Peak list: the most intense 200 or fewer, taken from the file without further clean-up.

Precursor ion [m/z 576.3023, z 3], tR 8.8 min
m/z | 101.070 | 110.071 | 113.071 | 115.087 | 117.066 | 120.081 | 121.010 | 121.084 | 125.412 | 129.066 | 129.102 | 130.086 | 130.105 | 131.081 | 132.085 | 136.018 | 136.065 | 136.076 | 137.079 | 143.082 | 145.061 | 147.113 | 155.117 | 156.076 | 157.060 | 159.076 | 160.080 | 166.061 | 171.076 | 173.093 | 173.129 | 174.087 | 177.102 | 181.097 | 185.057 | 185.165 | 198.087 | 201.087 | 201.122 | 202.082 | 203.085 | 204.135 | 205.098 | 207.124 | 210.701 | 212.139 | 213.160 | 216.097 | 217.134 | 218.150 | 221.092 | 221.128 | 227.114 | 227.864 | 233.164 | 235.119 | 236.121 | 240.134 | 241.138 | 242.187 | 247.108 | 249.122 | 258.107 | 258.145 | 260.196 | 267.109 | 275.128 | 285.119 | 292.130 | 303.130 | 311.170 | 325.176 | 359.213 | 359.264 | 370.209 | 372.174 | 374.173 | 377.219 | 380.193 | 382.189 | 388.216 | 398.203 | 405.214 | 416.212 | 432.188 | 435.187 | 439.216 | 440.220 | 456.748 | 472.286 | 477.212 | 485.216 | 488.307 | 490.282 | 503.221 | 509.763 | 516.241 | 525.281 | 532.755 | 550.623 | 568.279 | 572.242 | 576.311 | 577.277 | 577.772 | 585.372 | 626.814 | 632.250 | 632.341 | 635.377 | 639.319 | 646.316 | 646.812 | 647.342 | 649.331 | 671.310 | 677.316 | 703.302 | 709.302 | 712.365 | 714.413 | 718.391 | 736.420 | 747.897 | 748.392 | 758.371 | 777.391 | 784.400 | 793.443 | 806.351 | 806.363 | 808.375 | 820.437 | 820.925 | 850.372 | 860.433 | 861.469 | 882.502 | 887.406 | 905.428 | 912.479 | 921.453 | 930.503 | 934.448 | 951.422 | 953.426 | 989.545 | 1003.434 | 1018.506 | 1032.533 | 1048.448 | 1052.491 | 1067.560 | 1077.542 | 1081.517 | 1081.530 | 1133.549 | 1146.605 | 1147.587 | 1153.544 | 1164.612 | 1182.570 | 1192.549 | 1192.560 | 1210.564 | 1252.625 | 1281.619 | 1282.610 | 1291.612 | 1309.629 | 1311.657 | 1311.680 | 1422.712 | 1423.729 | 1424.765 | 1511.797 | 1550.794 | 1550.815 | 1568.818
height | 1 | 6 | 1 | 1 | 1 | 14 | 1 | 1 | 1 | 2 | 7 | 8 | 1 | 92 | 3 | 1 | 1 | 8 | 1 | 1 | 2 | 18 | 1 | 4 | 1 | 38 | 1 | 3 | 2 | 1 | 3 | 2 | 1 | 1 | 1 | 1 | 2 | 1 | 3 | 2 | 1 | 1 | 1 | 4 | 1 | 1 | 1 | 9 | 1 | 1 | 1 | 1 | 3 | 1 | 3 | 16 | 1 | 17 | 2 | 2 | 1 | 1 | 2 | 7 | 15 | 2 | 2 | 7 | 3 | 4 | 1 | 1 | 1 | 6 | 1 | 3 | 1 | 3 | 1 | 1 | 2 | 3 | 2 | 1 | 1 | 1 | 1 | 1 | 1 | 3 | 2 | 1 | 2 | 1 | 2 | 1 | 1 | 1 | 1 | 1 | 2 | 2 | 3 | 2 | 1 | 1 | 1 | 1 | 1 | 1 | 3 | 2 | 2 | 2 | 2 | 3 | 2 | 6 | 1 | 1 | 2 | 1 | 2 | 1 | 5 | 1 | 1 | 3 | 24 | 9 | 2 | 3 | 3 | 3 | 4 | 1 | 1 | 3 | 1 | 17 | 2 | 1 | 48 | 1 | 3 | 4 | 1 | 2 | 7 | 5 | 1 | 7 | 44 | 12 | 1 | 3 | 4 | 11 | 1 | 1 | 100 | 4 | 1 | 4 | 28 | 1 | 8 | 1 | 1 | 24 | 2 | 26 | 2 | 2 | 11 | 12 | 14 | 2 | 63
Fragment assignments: 147.113: y1, 260.196: y2, 359.264: y3, 488.307: y4, 635.377: y5, 736.420: y6, 793.443: y7, 930.503: y8, 1067.560: y9, 1164.612: y10, 1311.680: y11, 1424.765: y12, 1511.797: y13, 1568.818: y14, 820.437: y15^2+, 159.076: b2, 216.097: b3, 303.130: b4, 416.212: b5, 934.448: b9, 129.102: y1-H2O, 130.086: y1-NH3, 242.187: y2-H2O, 388.216: y7-H2O^2+, 456.748: y8-H2O^2+, 525.281: y9-H2O^2+, 1146.605: y10-H2O, 1147.587: y10-NH3, 647.342: y11-H2O^2+, 1550.815: y14-H2O, 198.087: b3-H2O, 285.119: b4-H2O, 398.203: b5-H2O, 131.081: a2, 101.070: internal-AG-CO, 117.066: internal-GS-CO, 129.066: internal-AG, 145.061: internal-GS, 173.129: internal-SL-CO, 185.165: internal-VI-CO, 201.122: internal-SL, 207.124: internal-PH-CO, 213.160: internal-VI, 221.128: internal-TF-CO, 235.119: internal-PH, 240.134: internal-GSL-H2O, 249.122: internal-TF, 258.145: internal-GSL, 372.174: internal-PHH, 382.189: internal-FPH, 405.214: internal-GSLF, 435.187: internal-GTFE, 677.316: internal-PHHGTF, 110.071: immonium H, 120.081: immonium F, 121.084: immonium F 13C, 130.105: y1-H2O 13C, 132.085: a2 13C, 160.080: b2 13C, 236.121: internal-PH 13C, 241.138: internal-GSL-H2O 13C
Proposed peptides:
  SAGSLFPHHGTFEVIK | 0.99
Molecular formula: C80H119N21O22 | Precursor error: +0.7 ppm

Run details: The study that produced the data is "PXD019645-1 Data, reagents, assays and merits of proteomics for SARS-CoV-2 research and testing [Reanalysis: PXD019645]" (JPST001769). Digestion of the proteins employed trypsin. Instrument = Orbitrap Fusion Lumos.